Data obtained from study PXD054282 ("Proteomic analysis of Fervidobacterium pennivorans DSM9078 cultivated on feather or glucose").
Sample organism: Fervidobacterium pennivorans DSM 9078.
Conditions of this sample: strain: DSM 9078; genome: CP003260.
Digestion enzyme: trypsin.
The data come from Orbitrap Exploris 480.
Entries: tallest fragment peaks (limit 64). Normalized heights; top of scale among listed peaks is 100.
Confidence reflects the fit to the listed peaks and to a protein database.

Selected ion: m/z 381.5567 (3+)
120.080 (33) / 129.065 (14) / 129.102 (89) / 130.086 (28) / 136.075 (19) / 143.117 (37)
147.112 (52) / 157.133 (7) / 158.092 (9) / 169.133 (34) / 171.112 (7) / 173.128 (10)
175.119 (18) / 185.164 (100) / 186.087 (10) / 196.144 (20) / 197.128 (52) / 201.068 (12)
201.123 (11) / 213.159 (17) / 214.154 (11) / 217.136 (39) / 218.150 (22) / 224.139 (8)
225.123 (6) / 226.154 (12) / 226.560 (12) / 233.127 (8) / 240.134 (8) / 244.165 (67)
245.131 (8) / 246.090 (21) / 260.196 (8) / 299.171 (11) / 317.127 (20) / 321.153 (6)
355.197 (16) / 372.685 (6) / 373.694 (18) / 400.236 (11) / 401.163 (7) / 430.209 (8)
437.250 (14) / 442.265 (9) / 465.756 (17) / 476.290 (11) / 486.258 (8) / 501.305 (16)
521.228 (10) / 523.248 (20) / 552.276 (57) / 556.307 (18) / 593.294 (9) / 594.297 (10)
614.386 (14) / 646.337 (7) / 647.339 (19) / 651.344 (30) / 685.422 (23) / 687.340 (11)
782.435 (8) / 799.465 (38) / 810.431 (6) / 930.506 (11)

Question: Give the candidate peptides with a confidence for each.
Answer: VIMNAIKEPK [99%]

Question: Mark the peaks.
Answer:
y1+: 147.11
y2+: 244.17
y4+: 501.31
y5+: 614.39
y6+: 685.42
y7+: 799.47
y7++: 400.24
y8+: 930.51
y8++: 465.76
b2+: 213.16
y1-H2O+: 129.10
y1-NH3+: 130.09
y2-H2O+: 226.15
y3-H2O+: 355.20
y7-NH3+: 782.44
a2+: 185.16
int(NAI): 299.17
int(MNA): 317.13
int(IMNA): 430.21
int(AIKE): 442.27

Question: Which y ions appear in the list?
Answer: y1, y2, y4, y5, y6, y7 and y8.